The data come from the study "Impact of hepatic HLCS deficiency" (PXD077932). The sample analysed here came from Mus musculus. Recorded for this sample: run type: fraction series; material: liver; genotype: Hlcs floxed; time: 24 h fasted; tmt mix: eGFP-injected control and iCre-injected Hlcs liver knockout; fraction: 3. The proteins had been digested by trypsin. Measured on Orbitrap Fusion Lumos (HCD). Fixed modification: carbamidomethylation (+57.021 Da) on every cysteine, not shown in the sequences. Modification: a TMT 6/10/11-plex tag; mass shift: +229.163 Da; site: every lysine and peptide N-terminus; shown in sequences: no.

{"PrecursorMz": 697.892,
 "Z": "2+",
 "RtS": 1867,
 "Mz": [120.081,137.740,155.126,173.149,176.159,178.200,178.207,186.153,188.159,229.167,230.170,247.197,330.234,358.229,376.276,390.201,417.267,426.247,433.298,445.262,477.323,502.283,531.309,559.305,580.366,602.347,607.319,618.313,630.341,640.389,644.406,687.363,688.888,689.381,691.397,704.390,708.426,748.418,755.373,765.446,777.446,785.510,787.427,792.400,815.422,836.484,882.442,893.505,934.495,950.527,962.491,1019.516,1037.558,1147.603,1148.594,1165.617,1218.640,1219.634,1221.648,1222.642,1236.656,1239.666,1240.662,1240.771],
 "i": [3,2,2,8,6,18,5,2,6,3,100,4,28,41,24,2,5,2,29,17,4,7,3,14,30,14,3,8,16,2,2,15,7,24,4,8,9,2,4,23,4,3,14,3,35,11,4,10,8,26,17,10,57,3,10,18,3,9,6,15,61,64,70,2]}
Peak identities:
F immonium 120.081
intact tag 230.170
a1 330.234
b1 358.229
y1 376.276
a2 417.267
y2 433.298
b2 445.262
b3 502.283
a4 531.309
b4 559.305
y3 580.366
a5 602.347
b5 630.341
b6 687.363
precursor-H2O 2+ 688.888
precursor-NH3 2+ 689.381
y4-NH3 691.397
y4 708.426
y5-NH3 748.418
y5 765.446
a7 787.427
b7 815.422
y6 836.484
y7 893.505
a8 934.495
y8 950.527
b8 962.491
b9 1019.516
y9 1037.558
Call: QSGGAGQFGK (99%)
PTMs: only the fixed ones
Elemental formula: C55[13C]8H101N15[15N]2O18
Matched intensity: 62%
Bond coverage: 9 of 9
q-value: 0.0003
Protein: Elongation factor G, mitochondrial (Gfm1, Q8K0D5)
Species: Mus musculus
Observed mass: 1393.769 Da
Residues whose order the peaks leave open: none